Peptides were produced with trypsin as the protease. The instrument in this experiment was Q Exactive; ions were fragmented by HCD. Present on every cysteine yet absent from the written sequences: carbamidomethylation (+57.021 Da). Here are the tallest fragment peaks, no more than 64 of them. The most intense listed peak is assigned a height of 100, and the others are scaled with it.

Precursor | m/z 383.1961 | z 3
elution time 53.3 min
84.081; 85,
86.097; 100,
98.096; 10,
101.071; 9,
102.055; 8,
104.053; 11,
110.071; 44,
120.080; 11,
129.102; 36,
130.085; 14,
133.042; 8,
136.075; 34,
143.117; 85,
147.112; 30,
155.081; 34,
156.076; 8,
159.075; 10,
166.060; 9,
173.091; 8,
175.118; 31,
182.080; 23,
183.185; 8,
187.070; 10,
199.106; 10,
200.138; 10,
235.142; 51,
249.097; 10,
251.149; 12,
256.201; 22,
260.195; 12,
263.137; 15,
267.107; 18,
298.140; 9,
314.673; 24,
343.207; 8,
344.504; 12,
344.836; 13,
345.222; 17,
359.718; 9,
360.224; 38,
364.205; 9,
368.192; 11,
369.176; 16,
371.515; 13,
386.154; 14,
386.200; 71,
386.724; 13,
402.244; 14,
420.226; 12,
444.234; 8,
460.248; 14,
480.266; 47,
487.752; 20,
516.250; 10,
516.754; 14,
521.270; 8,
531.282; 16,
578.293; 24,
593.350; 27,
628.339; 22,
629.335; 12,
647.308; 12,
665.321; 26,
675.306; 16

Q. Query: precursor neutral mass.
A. Neutral mass = 3 × (m/z − 1.00728) = 1146.566 Da.

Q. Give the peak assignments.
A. y(1) at 147.112, y(2) at 260.195, y(3) at 420.226, y(4) at 521.270, y(5) at 578.293, y(6) at 665.321, b(2) at 200.138, b(4) at 386.200, y(1)-H2O at 129.102, y(1)-NH3 at 130.085, y(6)-H2O at 647.308, b(3)-NH3 at 298.140, b(4)-H2O at 368.192, b(4)-NH3 at 369.176, K-NH3 immonium at 84.081, L/I immonium at 86.097, C(cam) immonium at 133.042

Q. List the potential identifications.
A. KADAPSGTCIK
ID confidence: high
Alternative assignments: KADAPSGTCLK [very low]
Mass alone cannot separate the I and L versions.

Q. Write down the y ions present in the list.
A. y1, y2, y3, y4, y5 and y6.

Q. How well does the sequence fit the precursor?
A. The error is -3.3 ppm, given a calculated m/z of 383.1974.

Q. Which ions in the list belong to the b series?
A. b2 and b4.